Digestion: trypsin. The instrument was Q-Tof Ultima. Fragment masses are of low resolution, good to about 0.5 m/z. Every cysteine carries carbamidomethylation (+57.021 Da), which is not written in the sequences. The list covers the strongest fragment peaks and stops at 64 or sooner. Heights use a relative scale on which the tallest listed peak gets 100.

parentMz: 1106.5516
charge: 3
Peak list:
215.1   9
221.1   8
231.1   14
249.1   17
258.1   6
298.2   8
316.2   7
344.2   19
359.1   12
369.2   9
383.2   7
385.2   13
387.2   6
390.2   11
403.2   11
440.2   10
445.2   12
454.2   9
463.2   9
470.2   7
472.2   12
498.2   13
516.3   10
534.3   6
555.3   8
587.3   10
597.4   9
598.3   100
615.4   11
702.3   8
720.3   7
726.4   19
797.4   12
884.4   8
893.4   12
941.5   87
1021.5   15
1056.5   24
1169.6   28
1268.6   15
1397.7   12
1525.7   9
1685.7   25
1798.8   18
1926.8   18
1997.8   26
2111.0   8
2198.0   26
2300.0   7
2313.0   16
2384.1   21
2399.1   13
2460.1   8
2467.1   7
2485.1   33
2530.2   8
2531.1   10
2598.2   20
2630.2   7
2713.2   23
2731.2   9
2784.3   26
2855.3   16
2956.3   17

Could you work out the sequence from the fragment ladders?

In neutral form, the 3+ precursor at m/z 1106.5516 has a mass of 3316.633 Da.

The y series goes from the C-terminus, and its starting value is water plus a proton (19.018):
y ion 598.3: +579.3 = an unread stretch
y ion 726.4: +128.1 = K/Q
y ion 797.4: +71.0 = A
y ion 884.4: +87.0 = S
y ion 941.5: +57.1 = G
y ion 1056.5: +115.0 = D
y ion 1169.6: +113.1 = L/I
y ion 1268.6: +99.0 = V
y ion 1397.7: +129.1 = E
y ion 1525.7: +128.0 = K/Q
y ion 1685.7: +160.0 = C(+57.02)
y ion 1798.8: +113.1 = L/I
y ion 1926.8: +128.0 = K/Q
y ion 1997.8: +71.0 = A
y ion 2111.0: +113.2 = L/I
y ion 2198.0: +87.0 = S
y ion 2313.0: +115.0 = D
y ion 2384.1: +71.1 = A
y ion 2485.1: +101.0 = T
y ion 2598.2: +113.1 = L/I
y ion 2713.2: +115.0 = D
y ion 2784.3: +71.1 = A
y ion 2855.3: +71.0 = A
y ion 2956.3: +101.0 = T
How far from the last y ion to MH+? 361.3 = an unread stretch

Starting from a proton (1.007), the b series reads from the N-terminus:
b2 249.1: +248.1 = a gap that could be F + T, or M(+15.99) + T
b4 463.2: +214.1 = a gap that could be D + V, or L/I + T
b5 534.3: +71.1 = A
b ion 720.3: +186.0 = a gap that could be W, or A + D, or E + G, or S + V

The complement of y 2956.3 lies 113.2 from b 249.1: L/I

So far the sequence reads {248.1}LTAADLTADSLA(K/Q)LC(K/Q)EVLDGSA(K/Q){579.3}, with masses in place of the unread parts. Mass does not tell L from I, so L stands for either.

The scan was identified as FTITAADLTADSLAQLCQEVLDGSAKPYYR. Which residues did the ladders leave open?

- FT: calculated 248.116, observed 248.1
- PYYR: calculated 579.281, observed 579.3
The whole peptide comes to 3316.629 Da, against 3316.633 measured.

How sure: almost certain, 99%
Assignments:
598.3  y_4
941.5  y_8
2485.1  y_22
1169.6  y_10
1997.8  y_17
2198.0  y_19
2784.3  y_25
1685.7  y_14
1056.5  y_9
2713.2  y_24
2384.1  y_21
2598.2  y_23
344.2  b_3-H2O
726.4  y_5
1798.8  y_15
1926.8  y_16
249.1  b_2
2956.3  y_27
2313.0  y_20
2855.3  y_26
1268.6  y_11
231.1  b_2-H2O
445.2  b_4-H2O
797.4  y_6
1397.7  y_12
516.3  b_5-H2O
587.3  b_6-H2O
1525.7  y_13
463.2  b_4
221.1  a_2
884.4  y_7
2111.0  y_18
702.3  b_7-H2O
2467.1  y_22-H2O
720.3  b_7
534.3  b_5